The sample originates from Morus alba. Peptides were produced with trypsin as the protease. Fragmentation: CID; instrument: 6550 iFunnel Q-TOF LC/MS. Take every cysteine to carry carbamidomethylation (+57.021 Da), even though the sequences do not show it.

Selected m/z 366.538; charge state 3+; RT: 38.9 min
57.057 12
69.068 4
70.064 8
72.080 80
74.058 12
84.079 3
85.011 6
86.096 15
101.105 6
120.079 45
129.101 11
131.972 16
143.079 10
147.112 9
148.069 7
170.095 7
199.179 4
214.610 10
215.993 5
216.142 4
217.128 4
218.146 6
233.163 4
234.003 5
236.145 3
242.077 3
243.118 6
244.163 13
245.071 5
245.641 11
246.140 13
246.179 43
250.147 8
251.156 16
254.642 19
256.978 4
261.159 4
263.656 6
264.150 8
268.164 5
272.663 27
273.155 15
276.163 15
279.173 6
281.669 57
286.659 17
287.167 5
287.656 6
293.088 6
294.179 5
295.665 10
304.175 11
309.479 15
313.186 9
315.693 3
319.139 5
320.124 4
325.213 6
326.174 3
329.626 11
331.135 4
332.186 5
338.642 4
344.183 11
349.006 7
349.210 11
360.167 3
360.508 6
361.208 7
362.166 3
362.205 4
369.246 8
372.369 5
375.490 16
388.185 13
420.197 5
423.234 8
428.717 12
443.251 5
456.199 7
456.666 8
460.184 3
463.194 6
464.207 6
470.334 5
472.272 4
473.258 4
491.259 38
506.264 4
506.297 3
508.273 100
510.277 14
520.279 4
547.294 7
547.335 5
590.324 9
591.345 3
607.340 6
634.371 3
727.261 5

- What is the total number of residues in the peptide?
  The peptide has 9 residues.

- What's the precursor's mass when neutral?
  Subtract 1.00728 from the m/z and multiply the result by 3: 1096.592 Da.

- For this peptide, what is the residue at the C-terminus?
  Lysine, symbol K.

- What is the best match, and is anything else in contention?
  1. FKNTVFDVK (0.98)

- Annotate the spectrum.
  imm V 72.080
y1^2+ 74.058
imm K-17 84.079
imm F 120.079
y1-18 129.101
y1 147.112
y4-18^2+ 245.641
y2 246.179
y4^2+ 254.642
b5-18^2+ 286.659
b5^2+ 295.665
y5^2+ 304.175
y3-17 344.183
y3 361.208
internal VFD 362.166
b4 491.259
y4 508.273
b5 590.324
y5 607.340

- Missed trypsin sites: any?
  1, namely after K2.

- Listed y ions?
  y1, y2, y3, y4 and y5.

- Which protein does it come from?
  Mitochondrial outer membrane protein porin 2 (L484_009397, W9RIY9, Morus notabilis), residues 62 to 70.